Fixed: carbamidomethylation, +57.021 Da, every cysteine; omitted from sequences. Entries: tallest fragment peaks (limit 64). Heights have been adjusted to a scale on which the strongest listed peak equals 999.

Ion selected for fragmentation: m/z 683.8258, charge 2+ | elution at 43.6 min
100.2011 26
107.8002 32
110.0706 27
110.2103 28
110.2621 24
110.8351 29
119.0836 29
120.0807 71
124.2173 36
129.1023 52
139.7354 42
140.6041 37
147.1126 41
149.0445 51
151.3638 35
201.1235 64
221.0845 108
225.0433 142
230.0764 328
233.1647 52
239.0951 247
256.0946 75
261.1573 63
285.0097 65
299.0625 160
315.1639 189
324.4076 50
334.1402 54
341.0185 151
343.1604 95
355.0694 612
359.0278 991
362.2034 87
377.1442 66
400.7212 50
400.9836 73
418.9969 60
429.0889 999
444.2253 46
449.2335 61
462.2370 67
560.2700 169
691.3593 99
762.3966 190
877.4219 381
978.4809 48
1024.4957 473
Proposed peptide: GGDLFDAIT[Formyl]STNK
ID confidence: 85%
Competing matches: other (15%)
Mods: formylation on T9 | Elemental formula: C58H91N15O23 | Calculated monoisotopic mass: 1365.6412 Da | Cleavages seen: 9 of 12 | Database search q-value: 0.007 | Source protein: Serine/threonine-protein kinase DCLK1 (DCLK1, O15075) | Protein positions: 470-482 | Protein's organism: Homo sapiens | Precursor neutral mass: 1365.637 Da
Peak annotations: 147.1126 y1 +K, 261.1573 y2 +N, 362.2034 y3 +T, 449.2335 y4 +S, 691.3593 y6 +IT[Formyl], 762.3966 y7 +A, 877.4219 y8 +D, 1024.4957 y9 +F, 230.0764 b3 +GGD, 343.1604 b4 +L, 129.1023 y1-H2O, 560.2700 y5-H2O, 315.1639 a4, 334.1402 internal FDA, 120.0807 immonium F

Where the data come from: Sampled organism(s): Homo sapiens. Conditions of this sample: strain: HEK293T; material: cell lysate immunoprecipitate; genotype: Flag-DCLK1 overexpression; extract: co-immunoprecipitation. Digest: trypsin. Instrument: Q Exactive Plus (fragmentation by HCD).